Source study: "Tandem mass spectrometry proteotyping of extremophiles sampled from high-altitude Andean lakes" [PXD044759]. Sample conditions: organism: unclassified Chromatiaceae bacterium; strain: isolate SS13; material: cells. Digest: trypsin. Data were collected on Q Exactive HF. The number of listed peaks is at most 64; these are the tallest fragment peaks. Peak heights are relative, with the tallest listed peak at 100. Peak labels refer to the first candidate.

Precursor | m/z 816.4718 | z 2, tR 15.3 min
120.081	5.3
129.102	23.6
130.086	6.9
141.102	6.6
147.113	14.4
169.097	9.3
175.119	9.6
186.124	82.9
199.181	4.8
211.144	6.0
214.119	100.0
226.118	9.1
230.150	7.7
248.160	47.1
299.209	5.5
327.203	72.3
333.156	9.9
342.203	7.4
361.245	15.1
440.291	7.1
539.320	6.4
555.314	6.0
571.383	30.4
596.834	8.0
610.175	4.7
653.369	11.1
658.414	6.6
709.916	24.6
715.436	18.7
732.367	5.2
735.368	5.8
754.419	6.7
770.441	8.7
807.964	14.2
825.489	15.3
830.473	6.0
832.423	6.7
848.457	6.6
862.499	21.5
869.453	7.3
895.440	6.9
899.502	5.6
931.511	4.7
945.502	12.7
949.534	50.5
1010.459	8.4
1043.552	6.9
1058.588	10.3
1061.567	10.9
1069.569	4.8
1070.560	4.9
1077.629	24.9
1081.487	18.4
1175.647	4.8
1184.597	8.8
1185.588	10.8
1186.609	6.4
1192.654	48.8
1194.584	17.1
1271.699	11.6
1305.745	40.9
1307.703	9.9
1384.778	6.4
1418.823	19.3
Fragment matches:
214.12  b2
186.12  a2
327.20  b3
949.53  y9
1192.65  y11
248.16  y2
1305.75  y12
571.38  y5
1077.63  y10
709.92  y13²⁺
129.10  y1-H2O
862.50  y8
1418.82  y13
715.44  y7
361.25  y3
147.11  y1
807.96  prec-NH3²⁺
1271.70  b12
653.37  y12²⁺
1061.57  b10
770.44  b7
596.83  y11²⁺
230.15  y2-H2O
342.20  internal ILD
440.29  b4
130.09  y1-NH3
1043.55  b10-H2O
658.41  y6
539.32  y10²⁺
1384.78  b13
211.14  internal PL
555.31  b5
899.50  b8-H2O
299.21  a3
120.08  imm(F)
Rank 1: NVILDKSFGSPLITK (confident)
Share of listed intensity explained: 76%
Cleavages seen: 12 of 14
Residues whose order the peaks leave open: N1-V2, P11-L12